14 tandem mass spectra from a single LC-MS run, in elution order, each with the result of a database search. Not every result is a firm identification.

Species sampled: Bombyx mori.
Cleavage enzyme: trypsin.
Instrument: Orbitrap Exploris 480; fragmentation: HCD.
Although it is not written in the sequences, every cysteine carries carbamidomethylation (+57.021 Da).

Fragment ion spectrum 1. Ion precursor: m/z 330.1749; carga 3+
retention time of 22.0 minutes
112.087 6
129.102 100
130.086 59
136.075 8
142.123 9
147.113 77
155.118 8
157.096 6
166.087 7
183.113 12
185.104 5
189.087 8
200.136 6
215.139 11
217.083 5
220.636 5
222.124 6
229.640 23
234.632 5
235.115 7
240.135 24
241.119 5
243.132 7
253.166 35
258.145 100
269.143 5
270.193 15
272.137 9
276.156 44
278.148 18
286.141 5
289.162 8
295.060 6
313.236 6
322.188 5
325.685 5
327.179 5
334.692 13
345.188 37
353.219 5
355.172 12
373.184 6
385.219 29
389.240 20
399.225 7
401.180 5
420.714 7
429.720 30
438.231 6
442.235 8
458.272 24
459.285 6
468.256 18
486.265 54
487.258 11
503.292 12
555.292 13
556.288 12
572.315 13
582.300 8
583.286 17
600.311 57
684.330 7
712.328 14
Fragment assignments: none made
Rank 1: no confident match
Observed mass: 987.503 Da

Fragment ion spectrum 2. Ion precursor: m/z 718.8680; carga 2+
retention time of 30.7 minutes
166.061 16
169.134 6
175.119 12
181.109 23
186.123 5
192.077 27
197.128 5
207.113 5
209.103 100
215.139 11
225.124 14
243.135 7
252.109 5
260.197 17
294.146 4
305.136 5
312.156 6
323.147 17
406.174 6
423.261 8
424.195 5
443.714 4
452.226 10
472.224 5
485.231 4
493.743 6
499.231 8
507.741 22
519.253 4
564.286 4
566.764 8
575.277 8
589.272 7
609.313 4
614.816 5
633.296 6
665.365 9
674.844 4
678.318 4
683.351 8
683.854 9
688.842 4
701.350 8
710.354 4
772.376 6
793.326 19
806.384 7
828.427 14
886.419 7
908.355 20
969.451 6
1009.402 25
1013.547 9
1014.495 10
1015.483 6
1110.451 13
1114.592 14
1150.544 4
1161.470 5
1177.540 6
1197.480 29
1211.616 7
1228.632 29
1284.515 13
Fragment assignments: none made
Rank 1: no peptide assigned
Observed mass: 1435.721 Da

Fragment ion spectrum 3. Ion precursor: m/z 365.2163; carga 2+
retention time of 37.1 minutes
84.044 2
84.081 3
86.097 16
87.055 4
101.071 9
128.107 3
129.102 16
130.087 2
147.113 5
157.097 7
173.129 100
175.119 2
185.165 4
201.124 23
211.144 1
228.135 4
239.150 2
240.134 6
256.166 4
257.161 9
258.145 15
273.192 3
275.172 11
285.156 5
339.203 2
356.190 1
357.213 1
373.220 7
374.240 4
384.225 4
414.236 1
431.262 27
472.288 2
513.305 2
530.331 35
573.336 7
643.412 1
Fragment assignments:
m/z 175.119: y1
m/z 373.220: y3
m/z 472.288: y4
m/z 573.336: y5
m/z 157.097: b2
m/z 258.145: b3
m/z 357.213: b4
m/z 356.190: y3-NH3
m/z 228.135: y4-NH3²⁺
m/z 240.134: b3-H2O
m/z 339.203: b4-H2O
m/z 129.102: a2
Rank 1: GVTVPTR (prob. 60%)
Observed mass: 728.418 Da

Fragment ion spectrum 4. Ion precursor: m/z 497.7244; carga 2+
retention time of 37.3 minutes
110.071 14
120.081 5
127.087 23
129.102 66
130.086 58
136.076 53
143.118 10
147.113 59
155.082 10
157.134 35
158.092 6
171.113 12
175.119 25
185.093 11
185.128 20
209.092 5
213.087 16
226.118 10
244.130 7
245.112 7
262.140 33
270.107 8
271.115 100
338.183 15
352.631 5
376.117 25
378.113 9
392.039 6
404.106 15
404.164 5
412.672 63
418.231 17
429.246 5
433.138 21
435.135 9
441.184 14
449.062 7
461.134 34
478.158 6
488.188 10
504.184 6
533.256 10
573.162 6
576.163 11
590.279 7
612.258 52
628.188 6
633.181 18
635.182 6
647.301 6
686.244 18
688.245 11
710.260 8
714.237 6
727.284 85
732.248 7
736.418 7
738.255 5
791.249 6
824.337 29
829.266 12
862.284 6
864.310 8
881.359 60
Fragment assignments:
m/z 175.119: y1
m/z 338.183: y2
m/z 612.258: y4
m/z 727.284: y5
m/z 824.337: y6
m/z 412.672: y6²⁺
m/z 881.359: y7
m/z 441.184: y7²⁺
m/z 171.113: b2
m/z 158.092: y1-NH3
m/z 710.260: y5-NH3
m/z 143.118: a2
m/z 270.107: int. GPD
m/z 136.076: Y immonium
Rank 1: LGPDNCYR (prob. 95%)
Calculated mass: 993.4338 Da
Error: +0.4 ppm
Source protein: 26S proteasome non-ATPase regulatory subunit 8 (101737946, A0A8R2AKH9)
Protein positions: 226-233
Observed mass: 993.434 Da
Residues the ladder does not order: N5-C6

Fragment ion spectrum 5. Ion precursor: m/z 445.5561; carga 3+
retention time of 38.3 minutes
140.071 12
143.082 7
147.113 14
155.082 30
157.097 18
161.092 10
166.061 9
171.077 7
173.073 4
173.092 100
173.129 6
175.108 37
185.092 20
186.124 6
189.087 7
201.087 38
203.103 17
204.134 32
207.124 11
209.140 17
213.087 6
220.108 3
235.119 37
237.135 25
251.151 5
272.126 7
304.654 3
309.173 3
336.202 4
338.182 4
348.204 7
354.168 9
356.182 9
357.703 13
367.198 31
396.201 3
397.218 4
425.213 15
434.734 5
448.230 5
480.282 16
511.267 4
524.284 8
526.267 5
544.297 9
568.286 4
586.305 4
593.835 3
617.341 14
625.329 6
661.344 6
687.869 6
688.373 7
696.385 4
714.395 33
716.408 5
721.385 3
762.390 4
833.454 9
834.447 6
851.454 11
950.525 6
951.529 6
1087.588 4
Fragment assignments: none made
Rank 1: no peptide assigned
Observed mass: 1333.646 Da
A peptide near this m/z would explain some peaks: AETTSTVHVHPHLYGK, charge 4, m/z 444.98; its peaks: y1 147.113, b2 201.087, y2 204.134, y3 367.198, y4 480.282, y5 617.341, y6 714.395, y7 851.454, y8 950.525

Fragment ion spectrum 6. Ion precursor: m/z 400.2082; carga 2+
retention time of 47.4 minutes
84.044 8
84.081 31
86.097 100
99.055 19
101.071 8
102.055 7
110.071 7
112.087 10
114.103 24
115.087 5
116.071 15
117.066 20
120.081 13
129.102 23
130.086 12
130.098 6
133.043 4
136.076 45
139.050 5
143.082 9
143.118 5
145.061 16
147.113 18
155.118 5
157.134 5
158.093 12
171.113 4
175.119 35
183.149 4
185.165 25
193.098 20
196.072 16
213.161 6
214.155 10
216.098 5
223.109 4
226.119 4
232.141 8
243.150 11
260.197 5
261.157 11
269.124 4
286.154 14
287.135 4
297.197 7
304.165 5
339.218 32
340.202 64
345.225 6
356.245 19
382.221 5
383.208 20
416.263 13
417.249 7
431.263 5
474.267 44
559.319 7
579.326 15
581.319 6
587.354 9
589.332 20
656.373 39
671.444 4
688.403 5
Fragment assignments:
m/z 175.119: y1
m/z 232.141: y2
m/z 345.225: y3
m/z 416.263: y4
m/z 579.326: y5
m/z 158.093: y1-NH3
m/z 193.098: a2
m/z 86.097: L/I immonium
m/z 112.087: R-NH3 immonium
m/z 136.076: Y immonium
Rank 1: GYYAIGR (prob. 85%)
Calculated mass: 798.4024 Da
Error: -0.7 ppm
Observed mass: 798.402 Da
Residues the ladder does not order: G1-Y2

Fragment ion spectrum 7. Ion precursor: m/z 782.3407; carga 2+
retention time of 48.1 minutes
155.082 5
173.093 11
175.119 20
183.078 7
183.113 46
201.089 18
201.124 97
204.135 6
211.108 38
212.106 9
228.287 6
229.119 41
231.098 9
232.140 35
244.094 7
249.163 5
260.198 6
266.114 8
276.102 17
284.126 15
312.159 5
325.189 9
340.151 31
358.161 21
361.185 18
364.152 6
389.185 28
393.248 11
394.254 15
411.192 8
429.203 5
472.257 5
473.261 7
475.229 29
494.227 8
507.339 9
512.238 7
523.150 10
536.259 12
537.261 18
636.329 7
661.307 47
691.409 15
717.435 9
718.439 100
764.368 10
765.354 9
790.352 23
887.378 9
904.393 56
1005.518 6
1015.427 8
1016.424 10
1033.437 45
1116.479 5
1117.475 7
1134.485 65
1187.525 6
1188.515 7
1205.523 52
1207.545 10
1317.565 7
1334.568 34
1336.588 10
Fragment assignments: none made
Rank 1: not identified
Observed mass: 1562.667 Da

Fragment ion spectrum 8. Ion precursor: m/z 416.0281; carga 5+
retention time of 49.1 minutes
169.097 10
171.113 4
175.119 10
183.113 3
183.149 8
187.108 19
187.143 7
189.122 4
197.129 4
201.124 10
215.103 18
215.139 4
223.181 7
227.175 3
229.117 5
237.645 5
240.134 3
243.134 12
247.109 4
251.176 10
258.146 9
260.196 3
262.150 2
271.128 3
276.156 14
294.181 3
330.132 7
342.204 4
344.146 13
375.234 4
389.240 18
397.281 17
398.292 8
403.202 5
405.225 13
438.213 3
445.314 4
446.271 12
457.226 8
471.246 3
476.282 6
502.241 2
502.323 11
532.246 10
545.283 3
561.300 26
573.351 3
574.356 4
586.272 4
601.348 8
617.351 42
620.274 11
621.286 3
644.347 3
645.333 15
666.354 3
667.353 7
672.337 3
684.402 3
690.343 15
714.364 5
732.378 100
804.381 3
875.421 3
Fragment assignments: none made
Rank 1: no reliable match
Observed mass: 2075.104 Da

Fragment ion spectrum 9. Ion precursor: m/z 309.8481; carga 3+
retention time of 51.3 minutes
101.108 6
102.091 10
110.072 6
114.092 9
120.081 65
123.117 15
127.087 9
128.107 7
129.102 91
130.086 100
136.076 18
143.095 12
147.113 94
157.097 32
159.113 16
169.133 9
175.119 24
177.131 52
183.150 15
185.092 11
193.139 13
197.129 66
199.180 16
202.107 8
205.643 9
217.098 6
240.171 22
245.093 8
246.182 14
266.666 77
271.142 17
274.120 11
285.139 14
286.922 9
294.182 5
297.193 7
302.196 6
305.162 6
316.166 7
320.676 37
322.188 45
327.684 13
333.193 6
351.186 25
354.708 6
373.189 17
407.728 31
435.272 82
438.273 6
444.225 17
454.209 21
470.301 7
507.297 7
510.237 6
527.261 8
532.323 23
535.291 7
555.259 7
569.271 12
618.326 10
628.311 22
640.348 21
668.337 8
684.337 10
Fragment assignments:
m/z 175.119: y1
m/z 351.186: y6²⁺
m/z 407.728: y7²⁺
m/z 470.301: b4
m/z 684.337: y6-NH3
m/z 199.180: a2
m/z 101.108: K immonium
Rank 1: LLDKGEPR (prob. 35%)
Observed mass: 926.522 Da

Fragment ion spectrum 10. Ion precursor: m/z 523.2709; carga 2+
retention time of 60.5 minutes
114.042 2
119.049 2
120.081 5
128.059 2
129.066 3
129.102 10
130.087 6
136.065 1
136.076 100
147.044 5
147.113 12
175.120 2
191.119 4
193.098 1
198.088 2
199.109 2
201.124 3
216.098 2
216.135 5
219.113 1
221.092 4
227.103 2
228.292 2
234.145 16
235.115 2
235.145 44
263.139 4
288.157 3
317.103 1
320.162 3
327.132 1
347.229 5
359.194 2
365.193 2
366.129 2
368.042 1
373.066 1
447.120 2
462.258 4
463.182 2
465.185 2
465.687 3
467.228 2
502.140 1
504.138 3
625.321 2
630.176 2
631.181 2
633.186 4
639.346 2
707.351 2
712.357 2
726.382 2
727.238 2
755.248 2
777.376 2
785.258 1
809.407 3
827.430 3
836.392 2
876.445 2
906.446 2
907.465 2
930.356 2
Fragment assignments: none made
Rank 1: no confident match
Observed mass: 1044.527 Da

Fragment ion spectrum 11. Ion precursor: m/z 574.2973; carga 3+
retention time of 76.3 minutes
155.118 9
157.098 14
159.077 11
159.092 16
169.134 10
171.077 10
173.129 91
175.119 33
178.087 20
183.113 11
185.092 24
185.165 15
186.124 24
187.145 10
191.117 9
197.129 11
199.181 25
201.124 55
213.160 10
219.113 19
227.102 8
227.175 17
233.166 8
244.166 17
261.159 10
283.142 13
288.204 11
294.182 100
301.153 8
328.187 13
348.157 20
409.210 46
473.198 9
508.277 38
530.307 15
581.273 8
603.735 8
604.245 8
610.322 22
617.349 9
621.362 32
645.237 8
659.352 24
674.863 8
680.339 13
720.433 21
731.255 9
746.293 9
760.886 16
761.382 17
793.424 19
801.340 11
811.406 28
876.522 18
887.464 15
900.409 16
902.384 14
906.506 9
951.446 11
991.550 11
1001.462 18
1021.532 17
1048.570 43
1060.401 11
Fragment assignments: none made
Rank 1: no peptide assigned
Observed mass: 1719.870 Da

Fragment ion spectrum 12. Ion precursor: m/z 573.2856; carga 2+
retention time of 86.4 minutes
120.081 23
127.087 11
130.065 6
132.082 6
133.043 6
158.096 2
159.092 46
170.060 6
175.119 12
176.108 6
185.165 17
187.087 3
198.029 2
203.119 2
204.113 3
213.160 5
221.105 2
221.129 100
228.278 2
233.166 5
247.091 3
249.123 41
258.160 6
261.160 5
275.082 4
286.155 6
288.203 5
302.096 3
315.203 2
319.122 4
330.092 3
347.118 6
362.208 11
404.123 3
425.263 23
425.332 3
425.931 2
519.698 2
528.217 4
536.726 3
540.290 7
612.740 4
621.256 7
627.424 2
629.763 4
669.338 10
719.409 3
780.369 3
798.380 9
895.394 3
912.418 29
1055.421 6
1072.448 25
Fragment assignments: none made
Rank 1: unknown
Observed mass: 1144.557 Da

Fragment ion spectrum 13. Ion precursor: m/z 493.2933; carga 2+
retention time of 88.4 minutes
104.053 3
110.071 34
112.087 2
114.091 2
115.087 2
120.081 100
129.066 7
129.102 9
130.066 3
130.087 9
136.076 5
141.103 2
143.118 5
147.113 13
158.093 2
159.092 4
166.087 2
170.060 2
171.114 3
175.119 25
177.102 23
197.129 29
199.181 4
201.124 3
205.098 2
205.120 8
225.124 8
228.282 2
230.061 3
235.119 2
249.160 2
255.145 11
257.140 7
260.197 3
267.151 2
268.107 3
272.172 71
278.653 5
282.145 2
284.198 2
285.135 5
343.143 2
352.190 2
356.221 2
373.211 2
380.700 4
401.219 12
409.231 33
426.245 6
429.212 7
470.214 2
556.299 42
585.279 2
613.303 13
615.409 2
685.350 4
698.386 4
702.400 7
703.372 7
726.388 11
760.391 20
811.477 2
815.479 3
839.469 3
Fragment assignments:
m/z 175.119: y1
m/z 272.172: y2
m/z 426.245: y4
m/z 702.400: y6
m/z 815.479: y7
m/z 171.114: b2
m/z 284.198: b3
m/z 811.477: b8
m/z 158.093: y1-NH3
m/z 255.145: y2-NH3
m/z 143.118: a2
m/z 112.087: R-NH3 immonium
m/z 136.076: Y immonium
Rank 1: GLLYLPGPR (prob. 25%)
Observed mass: 984.572 Da

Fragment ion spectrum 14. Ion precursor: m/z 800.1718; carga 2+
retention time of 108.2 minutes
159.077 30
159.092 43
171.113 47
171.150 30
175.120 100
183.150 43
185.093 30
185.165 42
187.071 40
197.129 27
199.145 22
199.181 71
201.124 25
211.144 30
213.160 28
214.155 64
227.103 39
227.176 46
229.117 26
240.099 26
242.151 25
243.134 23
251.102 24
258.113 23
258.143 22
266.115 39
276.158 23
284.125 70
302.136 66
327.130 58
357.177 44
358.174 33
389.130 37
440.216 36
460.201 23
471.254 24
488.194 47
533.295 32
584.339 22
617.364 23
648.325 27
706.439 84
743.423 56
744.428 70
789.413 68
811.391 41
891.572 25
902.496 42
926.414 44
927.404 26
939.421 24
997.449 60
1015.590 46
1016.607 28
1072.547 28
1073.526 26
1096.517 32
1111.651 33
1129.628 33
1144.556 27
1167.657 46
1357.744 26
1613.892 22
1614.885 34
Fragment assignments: none made
Rank 1: none found
Observed mass: 1598.329 Da